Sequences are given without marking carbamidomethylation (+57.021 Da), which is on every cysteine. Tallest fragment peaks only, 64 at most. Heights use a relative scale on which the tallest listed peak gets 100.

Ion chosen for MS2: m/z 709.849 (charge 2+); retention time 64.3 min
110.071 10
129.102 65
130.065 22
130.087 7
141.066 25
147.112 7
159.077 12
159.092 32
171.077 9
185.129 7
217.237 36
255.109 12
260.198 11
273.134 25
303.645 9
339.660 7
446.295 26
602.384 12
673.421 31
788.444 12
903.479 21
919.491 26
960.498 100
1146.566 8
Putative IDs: {"GTNWGN(+0.98)DAGVSVLK": "almost certain"}
Chemical formula: C61H95N17O22
Monoisotopic mass: 1417.6838 Da
Matched intensity: 72%
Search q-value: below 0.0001
Protein match: Maltose/maltodextrin ABC transporter, sugar-binding protein MalX (malX, Q8DT28)
Neutral mass: 1417.683 Da
Order not shown by the fragments: G1-T2, G9-V10, S11-V12
Explained peaks: 147.11 y1 +K | 260.20 y2 +L | 446.30 y4 +SV | 602.38 y6 +GV | 673.42 y7 +A | 788.44 y8 +D | 903.48 y9 +N(+0.98) | 960.50 y10 +G | 1146.57 y11 +W | 159.08 b2 +GT | 129.10 y1-H2O | 130.09 y1-NH3 | 141.07 b2-H2O | 255.11 b3-H2O | 159.09 imm(W)

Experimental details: Organism: Streptococcus mutans serotype C. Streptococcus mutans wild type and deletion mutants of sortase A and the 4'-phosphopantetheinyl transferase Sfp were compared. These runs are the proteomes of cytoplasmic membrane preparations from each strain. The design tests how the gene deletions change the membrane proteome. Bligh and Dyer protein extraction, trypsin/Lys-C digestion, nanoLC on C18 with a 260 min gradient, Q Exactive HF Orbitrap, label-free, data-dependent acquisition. Digestion: trypsin. The mass spectrometer used for acquisition was Q Exactive HF.